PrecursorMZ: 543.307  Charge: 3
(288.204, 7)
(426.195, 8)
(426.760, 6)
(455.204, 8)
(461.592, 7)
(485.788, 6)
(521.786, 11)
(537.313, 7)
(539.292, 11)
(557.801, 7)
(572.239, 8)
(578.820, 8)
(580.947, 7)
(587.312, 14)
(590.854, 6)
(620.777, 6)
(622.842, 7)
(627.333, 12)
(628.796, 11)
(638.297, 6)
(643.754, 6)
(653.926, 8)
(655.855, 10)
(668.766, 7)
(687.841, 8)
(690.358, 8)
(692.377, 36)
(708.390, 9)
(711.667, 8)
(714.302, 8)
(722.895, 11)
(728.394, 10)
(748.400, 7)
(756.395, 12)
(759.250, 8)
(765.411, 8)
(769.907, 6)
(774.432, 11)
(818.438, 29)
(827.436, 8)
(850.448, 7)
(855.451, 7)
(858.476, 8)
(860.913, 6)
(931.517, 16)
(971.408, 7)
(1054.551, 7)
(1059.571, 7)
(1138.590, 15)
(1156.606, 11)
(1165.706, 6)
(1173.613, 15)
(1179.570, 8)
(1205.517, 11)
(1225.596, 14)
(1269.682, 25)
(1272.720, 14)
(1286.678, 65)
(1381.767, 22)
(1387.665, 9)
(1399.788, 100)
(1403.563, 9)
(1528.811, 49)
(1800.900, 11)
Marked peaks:
ion	m/z
y8-NH3++	521.786
y9++	587.312
y12-NH3++	756.395
y6	818.438
y7	931.517
y8	1059.571
y9-NH3	1156.606
y9	1173.613
b10-H2O	1179.570
y10-NH3	1269.682
y11-H2O	1381.767
y11	1399.788
y12	1528.811
Proposed peptide: VELLNQLEEEKRK
Estimated probability: 99%
Bonds covered: 6 of 12 | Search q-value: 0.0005 | Protein's organism: Homo sapiens | Precursor neutral mass: 1626.899 Da | Residues whose order the peaks leave open: E8-K13

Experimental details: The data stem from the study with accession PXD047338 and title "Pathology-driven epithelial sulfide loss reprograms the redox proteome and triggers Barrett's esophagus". Sampled organism(s): Homo sapiens. Recorded for this sample: material: esophageal biopsy. The peptides result from digestion with trypsin. The spectra were recorded on timsTOF Pro 2.